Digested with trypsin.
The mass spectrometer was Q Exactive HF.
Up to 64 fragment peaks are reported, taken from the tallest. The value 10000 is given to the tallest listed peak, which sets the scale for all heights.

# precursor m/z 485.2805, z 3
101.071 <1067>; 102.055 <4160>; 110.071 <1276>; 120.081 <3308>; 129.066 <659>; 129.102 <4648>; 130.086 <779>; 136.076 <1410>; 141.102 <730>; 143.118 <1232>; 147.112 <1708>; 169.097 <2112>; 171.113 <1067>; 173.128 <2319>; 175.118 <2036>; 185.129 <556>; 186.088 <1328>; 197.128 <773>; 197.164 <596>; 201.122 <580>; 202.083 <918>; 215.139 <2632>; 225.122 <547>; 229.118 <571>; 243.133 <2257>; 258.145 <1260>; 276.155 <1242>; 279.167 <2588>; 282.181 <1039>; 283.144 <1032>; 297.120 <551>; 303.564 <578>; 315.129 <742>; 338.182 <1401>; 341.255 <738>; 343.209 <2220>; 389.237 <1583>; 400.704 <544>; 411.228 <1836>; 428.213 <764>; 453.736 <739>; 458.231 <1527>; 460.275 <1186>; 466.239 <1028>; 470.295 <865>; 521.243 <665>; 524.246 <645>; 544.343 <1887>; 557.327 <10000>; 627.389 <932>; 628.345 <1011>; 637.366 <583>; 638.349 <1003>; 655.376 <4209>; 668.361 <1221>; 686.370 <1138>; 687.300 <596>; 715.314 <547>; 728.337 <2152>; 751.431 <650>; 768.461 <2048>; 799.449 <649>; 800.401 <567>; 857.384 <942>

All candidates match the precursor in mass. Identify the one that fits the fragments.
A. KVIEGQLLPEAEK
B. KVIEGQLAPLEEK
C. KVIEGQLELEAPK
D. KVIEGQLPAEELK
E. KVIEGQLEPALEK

E, which is KVIEGQLEPALEK.

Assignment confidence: 99%
What each peak is:
| m/z | ion |
|---|---|
| 101.071 | imm Q |
| 102.055 | imm E |
| 129.102 | y1-H2O+ |
| 130.086 | y1-NH3+ |
| 147.112 | y1+ |
| 258.145 | y2-H2O+ |
| 276.155 | y2+ |
| 279.167 | y5++ |
| 282.181 | int PAL |
| 297.120 | int EGQ-H2O |
| 315.129 | int EGQ |
| 341.255 | b3+ |
| 389.237 | y3+ |
| 428.213 | int IEGQ |
| 460.275 | y4+ |
| 470.295 | b4+ |
| 557.327 | y5+ |
| 637.366 | b6-H2O+ |
| 638.349 | b6-NH3+ |
| 655.376 | b6+ |
| 668.361 | y6-H2O+ |
| 686.370 | y6+ |
| 751.431 | b7-NH3+ |
| 768.461 | b7+ |
| 799.449 | y7+ |